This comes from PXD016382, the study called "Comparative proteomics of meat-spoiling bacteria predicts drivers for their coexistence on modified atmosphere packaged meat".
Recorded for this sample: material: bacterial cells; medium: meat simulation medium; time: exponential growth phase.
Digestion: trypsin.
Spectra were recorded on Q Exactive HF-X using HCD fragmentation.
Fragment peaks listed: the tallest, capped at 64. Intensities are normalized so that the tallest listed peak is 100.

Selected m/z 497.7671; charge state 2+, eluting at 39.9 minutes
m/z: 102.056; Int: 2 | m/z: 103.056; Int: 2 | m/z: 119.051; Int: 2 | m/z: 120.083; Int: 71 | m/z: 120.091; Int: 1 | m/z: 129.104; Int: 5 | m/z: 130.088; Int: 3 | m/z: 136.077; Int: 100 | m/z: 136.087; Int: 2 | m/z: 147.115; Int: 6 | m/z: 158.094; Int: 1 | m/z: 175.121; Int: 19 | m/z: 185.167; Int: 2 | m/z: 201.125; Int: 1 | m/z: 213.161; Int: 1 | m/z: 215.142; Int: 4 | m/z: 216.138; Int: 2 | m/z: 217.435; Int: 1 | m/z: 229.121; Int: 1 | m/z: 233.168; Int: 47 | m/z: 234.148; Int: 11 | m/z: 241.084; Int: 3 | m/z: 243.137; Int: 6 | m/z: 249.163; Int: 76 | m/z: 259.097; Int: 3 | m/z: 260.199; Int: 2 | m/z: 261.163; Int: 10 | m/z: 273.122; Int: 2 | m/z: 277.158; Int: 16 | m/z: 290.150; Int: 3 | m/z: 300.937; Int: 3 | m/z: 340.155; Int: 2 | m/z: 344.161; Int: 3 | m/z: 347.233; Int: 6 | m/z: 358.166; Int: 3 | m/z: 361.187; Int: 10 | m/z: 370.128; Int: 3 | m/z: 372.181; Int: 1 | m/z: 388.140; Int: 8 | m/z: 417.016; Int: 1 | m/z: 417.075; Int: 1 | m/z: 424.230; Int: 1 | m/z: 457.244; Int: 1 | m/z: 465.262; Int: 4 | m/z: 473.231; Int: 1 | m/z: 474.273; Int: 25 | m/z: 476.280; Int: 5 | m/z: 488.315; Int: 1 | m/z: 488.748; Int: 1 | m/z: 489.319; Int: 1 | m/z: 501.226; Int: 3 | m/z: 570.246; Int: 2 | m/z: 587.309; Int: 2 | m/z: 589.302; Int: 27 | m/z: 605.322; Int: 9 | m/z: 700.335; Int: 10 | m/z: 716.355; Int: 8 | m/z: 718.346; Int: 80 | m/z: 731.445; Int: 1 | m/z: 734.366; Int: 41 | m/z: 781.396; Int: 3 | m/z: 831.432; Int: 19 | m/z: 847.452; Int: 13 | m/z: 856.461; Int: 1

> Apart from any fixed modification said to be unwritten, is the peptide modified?
No, there is none to report.

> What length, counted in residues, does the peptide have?
The peptide is 8 residues long.

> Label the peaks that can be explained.
y_1 147.12
y_2 234.15
y_3 347.23
y_4 476.28
y_5 605.32
y_6 734.37
y_7 847.45
y_7^2+ 424.23
b_2 261.16
y_1-18 129.10
y_1-17 130.09
y_2-18 216.14
y_5-18 587.31
y_6-18 716.36
a_2 233.17
int EEE-18 370.13
int LEE 372.18
int EEE 388.14
int LEEE 501.23
imm. E 102.06
imm. F 120.08

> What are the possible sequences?
FLEEEISK
Confidence in the match: 0.99
Likely co-fragmented peptide: YLEDLADR/2 at m/z 497.75, with y_1 175.12, b_2 277.16, y_2 290.15, y_3 361.19, y_4 474.27, y_5 589.30, y_6 718.35, y_7 831.43